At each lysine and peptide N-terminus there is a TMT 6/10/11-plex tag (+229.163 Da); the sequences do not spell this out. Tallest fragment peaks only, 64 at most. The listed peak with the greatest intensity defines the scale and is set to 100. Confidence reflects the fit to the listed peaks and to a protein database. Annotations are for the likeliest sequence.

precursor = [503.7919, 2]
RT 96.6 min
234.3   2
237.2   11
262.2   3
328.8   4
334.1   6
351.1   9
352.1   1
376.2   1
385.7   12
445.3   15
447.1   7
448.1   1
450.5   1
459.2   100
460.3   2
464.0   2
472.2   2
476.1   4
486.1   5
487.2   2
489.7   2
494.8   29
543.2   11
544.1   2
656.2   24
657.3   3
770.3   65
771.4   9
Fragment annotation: {"y_2+ +FA": 237.2, "y_3+ +N": 351.1, "b_3+ +VDV": 543.2, "b_4+ +I": 656.2, "b_5+ +N": 770.3, "y_3-NH3+": 334.1, "y_4-NH3+": 447.1, "prec-H2O++": 494.8, "y_3+ isotope": 352.1, "y_4-NH3+ isotope": 448.1, "b_3+ isotope": 544.1, "b_4+ isotope": 657.3, "b_5+ isotope": 771.4}
Ranking:
* VDVINFA	95%
PTMs: only the fixed ones
Elemental formula: C44[13C]4H76N9[15N]O13
Precursor mass error: -0.5 ppm
Intensity explained: 53%
Backbone bonds with an ion: 3 of 6
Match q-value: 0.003
Observed mass: 1005.569 Da
Residues whose order the peaks leave open: V1-V3, F6-A7

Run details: organism=Homo sapiens. Enzyme used for proteolysis: trypsin. MS instrument: Orbitrap Fusion Lumos | fragmentation: CID. MS2 resolution: low (0.5 m/z tolerance).